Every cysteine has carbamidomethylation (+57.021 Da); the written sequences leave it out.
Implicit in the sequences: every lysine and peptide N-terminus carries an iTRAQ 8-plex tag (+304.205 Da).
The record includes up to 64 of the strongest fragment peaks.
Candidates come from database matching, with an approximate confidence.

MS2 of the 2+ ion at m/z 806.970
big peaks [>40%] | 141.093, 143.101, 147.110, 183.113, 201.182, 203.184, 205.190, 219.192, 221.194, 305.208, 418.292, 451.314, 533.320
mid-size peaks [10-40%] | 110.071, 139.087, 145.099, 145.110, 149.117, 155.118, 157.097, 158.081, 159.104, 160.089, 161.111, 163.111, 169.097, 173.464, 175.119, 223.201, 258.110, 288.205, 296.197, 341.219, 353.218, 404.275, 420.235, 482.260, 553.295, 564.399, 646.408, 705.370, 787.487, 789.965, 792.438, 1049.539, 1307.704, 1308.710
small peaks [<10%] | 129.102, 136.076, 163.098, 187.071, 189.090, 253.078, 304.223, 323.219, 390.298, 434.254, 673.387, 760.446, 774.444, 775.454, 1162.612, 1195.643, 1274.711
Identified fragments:
- y1, 451.31
- y2, 564.40
- y8, 1195.64
- b1, 418.29
- b2, 533.32
- b3, 646.41
- b4, 760.45
- b7, 1049.54
- b8, 1162.61
- a1, 390.30
Candidates:
- IDINSSDIK, probability 99%
Mods: only the fixed ones
Cleavages seen: 6 of 8
Neutral mass: 1611.925 Da
Residues whose order the peaks leave open: S5-D7

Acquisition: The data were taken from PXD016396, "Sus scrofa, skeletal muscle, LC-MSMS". Origin (species): Sus scrofa domesticus. Recorded for this sample: run type: fraction series; strain: Duroc x Landrace x Large White crossbred; material: longissimus dorsi skeletal muscle; multiplexed diets: control (1.31% lysine), lysine deficiency (0.83% lysine), lysine rescue, pooled reference; fraction: 10. The digest was prepared with trypsin. MS/MS on Orbitrap Fusion, fragmentation by HCD.